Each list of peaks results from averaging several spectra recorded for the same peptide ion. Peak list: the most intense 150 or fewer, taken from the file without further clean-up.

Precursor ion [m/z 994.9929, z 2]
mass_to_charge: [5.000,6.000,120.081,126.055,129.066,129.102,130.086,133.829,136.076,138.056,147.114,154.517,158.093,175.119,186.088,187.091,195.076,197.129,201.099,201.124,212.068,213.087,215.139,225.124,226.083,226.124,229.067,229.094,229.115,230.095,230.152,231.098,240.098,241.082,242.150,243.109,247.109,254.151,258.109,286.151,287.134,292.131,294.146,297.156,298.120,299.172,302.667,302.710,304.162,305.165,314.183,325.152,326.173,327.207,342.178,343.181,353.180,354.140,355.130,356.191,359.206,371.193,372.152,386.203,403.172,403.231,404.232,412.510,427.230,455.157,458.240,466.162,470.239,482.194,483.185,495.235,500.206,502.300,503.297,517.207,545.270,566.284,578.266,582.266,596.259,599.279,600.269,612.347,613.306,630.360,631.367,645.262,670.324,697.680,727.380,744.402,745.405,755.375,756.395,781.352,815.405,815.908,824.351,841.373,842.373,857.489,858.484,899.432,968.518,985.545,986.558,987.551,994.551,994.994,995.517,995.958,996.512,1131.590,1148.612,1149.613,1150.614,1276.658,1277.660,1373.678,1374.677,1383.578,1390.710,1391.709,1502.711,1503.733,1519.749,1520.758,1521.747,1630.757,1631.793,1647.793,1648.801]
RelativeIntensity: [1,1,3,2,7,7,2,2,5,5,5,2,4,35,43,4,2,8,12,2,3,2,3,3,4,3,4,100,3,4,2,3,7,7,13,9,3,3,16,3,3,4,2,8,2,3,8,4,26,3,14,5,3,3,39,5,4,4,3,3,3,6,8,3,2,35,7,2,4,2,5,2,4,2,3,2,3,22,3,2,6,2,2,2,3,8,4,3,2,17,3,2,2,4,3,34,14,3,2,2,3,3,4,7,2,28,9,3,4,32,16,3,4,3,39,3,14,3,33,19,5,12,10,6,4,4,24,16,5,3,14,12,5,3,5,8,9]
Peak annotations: y1+ +R 175.119, y2+ +E 304.162, y3+ +V 403.231, y4+ +V 502.300, y5+ +Q 630.360, y6+ +N 744.402, y7+ +L 857.489, y8+ +Q 985.545, y9+ +Y 1148.612, y10+ +Q 1276.658, y11+ +N 1390.710, y12+ +E 1519.749, b2+ +[+43.0058]-GQ 229.094, b3+ +I 342.178, b4+ +Q 470.239, b5+ +E 599.279, b7+ +NQ 841.373, y1-NH3+ 158.093, y2-H2O+ 286.151, y2-NH3+ 287.134, y3-NH3+ 386.203, y5-H2O+ 612.347, y6-NH3+ 727.380, y8-NH3+ 968.518, y9-NH3+ 1131.590, y11-NH3+ 1373.678, y12-NH3+ 1502.711, y13-H2O++ 815.405, b2-NH3+ 212.068, b3-NH3+ 325.152, b7-NH3+ 824.351, a2+ 201.099, a3+ 314.183, prec++ 994.994, internal-VE-CO 201.124, internal-VE 229.115, internal-QE-H2O 240.098, internal-QI 242.150, internal-NQ 243.109, internal-QE 258.109, internal-QY 292.131, internal-QVV 327.207, internal-IQE-H2O 353.180, internal-QEN-H2O 354.140, internal-QLN 356.191, internal-IQE 371.193, internal-QEN 372.152, internal-QENQ 500.206, imm Y 136.076, b2+ isotope 230.095, y2+ isotope 305.165, b3+ isotope 343.181, y3+ isotope 404.232, y4+ isotope 503.297, y5+ isotope 631.367, y6+ isotope 745.405, y13-H2O++ isotope 815.908, b7+ isotope 842.373, y7+ isotope 858.484, y8+ isotope 986.558, y8+ 2nd isotope 987.551, y9+ isotope 1149.613, y9+ 2nd isotope 1150.614, y10+ isotope 1277.660, y11-NH3+ isotope 1374.677, y11+ isotope 1391.709, y12-NH3+ isotope 1503.733, y12+ isotope 1520.758, y12+ 2nd isotope 1521.747
Candidate: [+43.0058]-GQIQENQYQLNQVVER
How sure: 99%
Mods: carbamylation on the N-terminus
Chemical formula: C83H133N27O30
Explained intensity: 71%
Bonds covered: 14 of 15
Protein match: Cell division coordinator CpoB (cpoB, P45955)
Protein positions: 75-90
Order not fixed by the main ion series: G1-Q2

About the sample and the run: Source organism: Escherichia coli. The data were collected using HCD fragmentation.